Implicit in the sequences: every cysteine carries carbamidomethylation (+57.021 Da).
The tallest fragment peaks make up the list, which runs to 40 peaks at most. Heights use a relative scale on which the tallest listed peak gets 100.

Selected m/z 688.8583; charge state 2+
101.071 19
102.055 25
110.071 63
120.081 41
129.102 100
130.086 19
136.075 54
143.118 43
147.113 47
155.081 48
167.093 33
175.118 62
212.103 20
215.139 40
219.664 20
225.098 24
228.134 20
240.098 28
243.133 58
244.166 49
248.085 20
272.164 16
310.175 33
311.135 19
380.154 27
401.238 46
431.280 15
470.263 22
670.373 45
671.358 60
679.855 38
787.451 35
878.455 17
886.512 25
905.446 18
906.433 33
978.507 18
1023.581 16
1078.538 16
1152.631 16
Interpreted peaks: 175.118 y1+, 787.451 y6+, 886.512 y7+, 1023.581 y8+, 1152.631 y9+, 225.098 b2+, 679.855 p-H2O++, 102.055 imm E, 110.071 imm H
Candidate: HSEHVWVEVVR
Match probability: 99%
PTMs: none
Monoisotopic mass: 1375.6997 Da
Error: +1.7 ppm
Cleavages seen: 5 of 10
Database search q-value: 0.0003
Source protein: Protein-arginine deiminase type-2 (PADI2, Q9Y2J8)
Position in protein: 44-54
Precursor neutral mass: 1375.702 Da

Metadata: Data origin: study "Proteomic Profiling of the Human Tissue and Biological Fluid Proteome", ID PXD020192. The sample analysed here came from Homo sapiens. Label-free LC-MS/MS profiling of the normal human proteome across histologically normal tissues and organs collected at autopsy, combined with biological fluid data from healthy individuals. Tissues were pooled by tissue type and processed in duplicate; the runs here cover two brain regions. Sample conditions: material: medulla oblongata; clinical group: normal. For digestion, trypsin was used. For these measurements the instrument was Q Exactive HF and fragmentation was done by HCD.